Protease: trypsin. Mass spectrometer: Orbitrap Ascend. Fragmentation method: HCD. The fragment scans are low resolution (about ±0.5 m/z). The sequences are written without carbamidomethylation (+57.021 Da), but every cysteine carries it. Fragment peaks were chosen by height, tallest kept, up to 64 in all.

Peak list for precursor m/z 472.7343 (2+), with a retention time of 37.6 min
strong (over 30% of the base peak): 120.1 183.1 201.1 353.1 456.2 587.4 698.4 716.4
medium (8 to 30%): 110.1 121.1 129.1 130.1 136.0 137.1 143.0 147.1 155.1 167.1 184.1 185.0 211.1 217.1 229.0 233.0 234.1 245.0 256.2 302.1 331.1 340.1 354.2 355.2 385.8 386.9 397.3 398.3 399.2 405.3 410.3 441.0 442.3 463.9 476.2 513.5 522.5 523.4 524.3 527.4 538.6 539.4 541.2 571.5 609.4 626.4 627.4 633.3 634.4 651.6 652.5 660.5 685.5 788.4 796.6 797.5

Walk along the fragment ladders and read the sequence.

Taking the precursor at m/z 472.7343 with its charge of 2+, we get a neutral mass of 943.454 Da.

Series: y; read from: C-terminus; start: water plus a proton (19.018):
y ion 155.1: +136.1 = a gap that this step does not resolve
y ion 302.1: +147.0 = F
y ion 399.2: +97.1 = P
y ion 456.2: +57.0 = G
y ion 587.4: +131.2 = M
y ion 716.4: +129.0 = E
Intact peptide (MH+) less the final y ion: 228.1 = a gap that may be D + L/I, or E + V, or M + P, or N + N (this step gives no order)

These singly charged ions give only part of the sequence: [228.1]EMGPF[136.1].

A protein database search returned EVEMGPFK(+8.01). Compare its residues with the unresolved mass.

228.1 Da is EV, whose residues add up to 228.111.
136.1 Da is K(+8.01), whose residues add up to 136.109.
The peptide's calculated mass is 943.456 Da.

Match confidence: 99%
Explained peaks: imm F 120.1 | y1-H2O+ 137.1 | y1+ 155.1 | a2+ 201.1 | b2-H2O+ 211.1 | b2+ 229.0 | y2+ 302.1 | b3-H2O+ 340.1 | y3+ 399.2 | y4+ 456.2 | p-H2O++ 463.9 | y5+ 587.4 | y6+ 716.4